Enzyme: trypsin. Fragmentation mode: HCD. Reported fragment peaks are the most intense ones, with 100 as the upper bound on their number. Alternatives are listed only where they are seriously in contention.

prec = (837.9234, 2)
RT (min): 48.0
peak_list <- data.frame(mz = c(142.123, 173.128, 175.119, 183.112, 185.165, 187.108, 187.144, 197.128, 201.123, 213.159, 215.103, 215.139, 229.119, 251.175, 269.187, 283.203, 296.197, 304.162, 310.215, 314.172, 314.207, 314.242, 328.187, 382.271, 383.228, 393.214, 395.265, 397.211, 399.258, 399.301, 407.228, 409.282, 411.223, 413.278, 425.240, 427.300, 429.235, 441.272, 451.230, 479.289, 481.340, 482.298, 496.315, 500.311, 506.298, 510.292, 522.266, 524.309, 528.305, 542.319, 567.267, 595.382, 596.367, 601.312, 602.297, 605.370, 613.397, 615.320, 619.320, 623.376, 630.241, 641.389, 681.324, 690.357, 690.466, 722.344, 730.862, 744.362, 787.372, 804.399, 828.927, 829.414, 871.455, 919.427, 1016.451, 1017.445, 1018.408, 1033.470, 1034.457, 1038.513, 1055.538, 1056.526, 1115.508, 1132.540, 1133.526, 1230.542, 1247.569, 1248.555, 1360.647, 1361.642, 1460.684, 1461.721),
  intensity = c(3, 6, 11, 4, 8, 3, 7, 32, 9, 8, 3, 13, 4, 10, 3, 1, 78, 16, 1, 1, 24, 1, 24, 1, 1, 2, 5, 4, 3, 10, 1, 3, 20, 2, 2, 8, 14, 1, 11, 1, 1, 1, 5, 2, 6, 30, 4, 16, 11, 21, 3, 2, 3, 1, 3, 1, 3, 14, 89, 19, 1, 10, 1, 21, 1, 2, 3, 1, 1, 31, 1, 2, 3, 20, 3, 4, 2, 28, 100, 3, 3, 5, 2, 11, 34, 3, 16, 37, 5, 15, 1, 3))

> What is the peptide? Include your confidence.
ITVLDVN(deam)DNAPAFER
Assignment confidence: 99%

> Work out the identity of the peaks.
y1 +R	175.119
y2 +E	304.162
y3 +F	451.230
y4 +A	522.266
y5 +P	619.320
y6 +A	690.357
y7 +N	804.399
y8 +D	919.427
y9 +N(deam)	1034.457
y10 +V	1133.526
y10^2+	567.267
y11 +D	1248.555
y12 +L	1361.642
y12^2+	681.324
y13 +V	1460.684
y13^2+	730.862
b2 +IT	215.139
b3 +V	314.207
b5 +LD	542.319
b6 +V	641.389
b8 +N(deam)D	871.455
b10 +NA	1056.526
y5-18	601.312
y5-17	602.297
y7-17	787.372
y9-18	1016.451
y10-18	1115.508
y11-18	1230.542
y13-17^2+	722.344
b2-18	197.128
b3-18	296.197
b4-18	409.282
b5-18	524.309
b6-18	623.376
b10-18	1038.513
a2	187.144
a6	613.397
parent-18^2+	828.927
parent-17^2+	829.414
TV-28 internal	173.128
TV-18 internal	183.112
VL-28 internal	185.165
DV-28 internal	187.108
TV internal	201.123
VL internal	213.159
DV internal	215.103
LD internal	229.119
VLD internal	328.187
TVLD internal	429.235

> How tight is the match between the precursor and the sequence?
The calculated value is m/z 837.9203, and the resulting error is +3.7 ppm.

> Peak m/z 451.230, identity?
m/z 451.230 is due to y3, that is, the last 3 residues (FER), charge 1+.